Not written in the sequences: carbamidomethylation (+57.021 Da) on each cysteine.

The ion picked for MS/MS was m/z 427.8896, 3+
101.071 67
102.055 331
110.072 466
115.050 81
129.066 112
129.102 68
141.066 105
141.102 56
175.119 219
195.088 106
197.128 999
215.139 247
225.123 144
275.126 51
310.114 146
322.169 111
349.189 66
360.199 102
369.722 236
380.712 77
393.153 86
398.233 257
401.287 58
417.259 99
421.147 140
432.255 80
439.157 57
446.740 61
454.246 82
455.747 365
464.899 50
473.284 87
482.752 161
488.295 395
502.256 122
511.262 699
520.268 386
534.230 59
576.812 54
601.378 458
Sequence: ELEDGHLAK(+114.04)R (confident)
Chemical formula: C53H88N18O19
Intensity explained: 63%
Backbone bonds with an ion: 9 of 9
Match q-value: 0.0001
Protein's organism: Mus musculus
Precursor neutral mass: 1280.647 Da
Explained peaks: 511.262 y8-H2O++; 110.072 imm(H); 601.378 y4; 488.295 y3; 520.268 y8++; 455.747 y7++; 102.055 a1; 398.233 y6++; 215.139 a2; 369.722 y5++; 175.119 y1; 310.114 internal DGH; 225.123 b2-H2O; 195.088 internal GH; 417.259 y2; 446.740 y7-H2O++; 439.157 internal EDGH; 576.812 y9++

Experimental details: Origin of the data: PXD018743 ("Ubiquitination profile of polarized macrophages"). The biological source of the sample is Mus musculus. The protein sample was treated with trypsin for digestion. The peptide ions were fragmented by HCD; the mass spectrometer was Q Exactive.